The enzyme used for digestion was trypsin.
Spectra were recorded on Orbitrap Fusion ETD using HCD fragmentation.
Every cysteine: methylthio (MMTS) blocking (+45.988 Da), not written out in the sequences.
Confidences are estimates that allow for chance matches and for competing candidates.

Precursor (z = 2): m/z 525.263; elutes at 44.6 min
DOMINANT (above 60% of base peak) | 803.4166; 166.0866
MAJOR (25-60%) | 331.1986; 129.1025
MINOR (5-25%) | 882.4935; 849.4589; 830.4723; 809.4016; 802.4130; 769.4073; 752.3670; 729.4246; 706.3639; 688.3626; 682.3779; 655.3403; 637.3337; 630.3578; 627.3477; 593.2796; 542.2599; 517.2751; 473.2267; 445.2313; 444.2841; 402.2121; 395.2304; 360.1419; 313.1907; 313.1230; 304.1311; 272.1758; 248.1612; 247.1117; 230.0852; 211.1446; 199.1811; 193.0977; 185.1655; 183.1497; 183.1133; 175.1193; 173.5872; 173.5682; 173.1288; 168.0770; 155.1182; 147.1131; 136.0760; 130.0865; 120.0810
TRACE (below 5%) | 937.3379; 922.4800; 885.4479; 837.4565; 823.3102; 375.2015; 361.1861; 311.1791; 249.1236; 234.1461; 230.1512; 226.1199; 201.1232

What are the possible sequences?
VM[Oxidation]PICLPSK (secure)

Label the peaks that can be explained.
129.10 → y1-H2O
130.09 → y1-NH3
147.11 → y1
183.11 → b2-CH4SO
234.15 → y2
247.11 → b2
313.19 → y3-H2O
331.20 → y3
360.14 → int PIC
402.21 → y7^2+
444.28 → y4
473.23 → int PICL
593.28 → y5
706.36 → y6
803.42 → y7
Probable second peptide in the scan: GYTVLGVEGR/2 at m/z 525.78, with y1 175.12, y3 361.19, y5 517.28, y6 630.36, y7 729.42, y8 830.47